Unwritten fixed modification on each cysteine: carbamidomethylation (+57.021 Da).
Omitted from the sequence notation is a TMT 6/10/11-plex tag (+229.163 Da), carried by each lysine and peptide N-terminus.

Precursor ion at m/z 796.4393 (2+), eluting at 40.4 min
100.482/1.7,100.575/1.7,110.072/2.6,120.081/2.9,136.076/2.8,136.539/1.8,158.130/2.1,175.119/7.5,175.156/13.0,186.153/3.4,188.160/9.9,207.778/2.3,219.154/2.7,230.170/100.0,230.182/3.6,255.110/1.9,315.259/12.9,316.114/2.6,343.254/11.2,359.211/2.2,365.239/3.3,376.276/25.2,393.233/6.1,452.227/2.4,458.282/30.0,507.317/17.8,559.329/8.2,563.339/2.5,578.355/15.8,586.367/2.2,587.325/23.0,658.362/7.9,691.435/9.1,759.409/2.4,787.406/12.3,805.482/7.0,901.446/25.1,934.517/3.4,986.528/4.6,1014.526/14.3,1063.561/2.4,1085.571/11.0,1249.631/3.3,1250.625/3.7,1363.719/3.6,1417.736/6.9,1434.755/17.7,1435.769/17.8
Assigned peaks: 376.276 [y1 +K] | 507.317 [y2 +M] | 578.355 [y3 +A] | 691.435 [y4 +L] | 805.482 [y5 +N] | 934.517 [y6 +E] | 1249.631 [y9 +DEA] | 343.254 [b1 +L] | 458.282 [b2 +D] | 587.325 [b3 +E] | 658.362 [b4 +A] | 787.406 [b5 +E] | 901.446 [b6 +N] | 1014.526 [b7 +L] | 1085.571 [b8 +A] | 315.259 [a1] | 559.329 [a3] | 759.409 [a5] | 316.114 [internal-DEA] | 230.170 [tag ion] | 1250.625 [y9 isotope]
Candidate: LDEAENLAMK [0.99]
Molecular formula: C63[13C]8H120N14[15N]2O22S
Precursor mass error: -3.3 ppm
Backbone bonds with an ion: 9 of 9
Residues the ladder does not order: none

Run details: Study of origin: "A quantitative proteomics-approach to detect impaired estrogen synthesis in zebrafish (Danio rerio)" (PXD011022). Origin (species): Danio rerio. Protease: trypsin. Measurements were performed with Q Exactive as the instrument.